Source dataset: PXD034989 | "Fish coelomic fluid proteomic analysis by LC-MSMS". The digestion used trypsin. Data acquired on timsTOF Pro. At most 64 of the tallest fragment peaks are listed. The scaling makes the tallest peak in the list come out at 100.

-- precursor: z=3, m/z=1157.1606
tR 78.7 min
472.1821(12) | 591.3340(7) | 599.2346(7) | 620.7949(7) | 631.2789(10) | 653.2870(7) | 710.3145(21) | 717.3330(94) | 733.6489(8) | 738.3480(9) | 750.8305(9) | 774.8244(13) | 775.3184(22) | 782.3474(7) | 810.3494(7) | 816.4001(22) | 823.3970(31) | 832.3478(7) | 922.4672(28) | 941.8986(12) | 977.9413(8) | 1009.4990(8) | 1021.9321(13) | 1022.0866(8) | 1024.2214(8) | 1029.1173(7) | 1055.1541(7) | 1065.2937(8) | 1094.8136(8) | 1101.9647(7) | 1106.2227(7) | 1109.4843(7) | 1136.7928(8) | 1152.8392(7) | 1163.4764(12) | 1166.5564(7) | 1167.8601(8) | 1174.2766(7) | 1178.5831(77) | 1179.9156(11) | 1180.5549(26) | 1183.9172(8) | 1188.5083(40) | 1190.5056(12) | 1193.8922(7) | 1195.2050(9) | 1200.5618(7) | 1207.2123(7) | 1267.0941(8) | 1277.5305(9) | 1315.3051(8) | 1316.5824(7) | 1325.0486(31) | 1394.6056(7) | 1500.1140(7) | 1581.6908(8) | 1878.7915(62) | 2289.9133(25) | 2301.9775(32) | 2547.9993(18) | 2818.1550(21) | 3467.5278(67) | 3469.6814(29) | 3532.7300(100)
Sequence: YVQDFGIVEESC(+57.02)YPYAGTDSPC(+57.02)DVPDGC(+57.02)LR
Estimated probability: 90%
Also possible: nothing close
PTMs: carbamidomethylation on C12, carbamidomethylation on C22 and carbamidomethylation on C28
Molecular formula: C149H217N37O53S3
Calculated monoisotopic mass: 3468.4585 Da
Stretches of unproven order: Y1-F5, S11-C12, Y13-Y15, G17-S20, P21-D23, P25-R30
Ions assigned: 472.1821 -> int PC(+57.02)DV, 653.2870 -> b5, 710.3145 -> b6, 717.3330 -> y6, 774.8244 -> y14++, 810.3494 -> y15++, 816.4001 -> y7, 823.3970 -> b7, 922.4672 -> b8, 1021.9321 -> y18++, 1180.5549 -> b10, 1188.5083 -> y10, 2289.9133 -> y20, 2547.9993 -> y22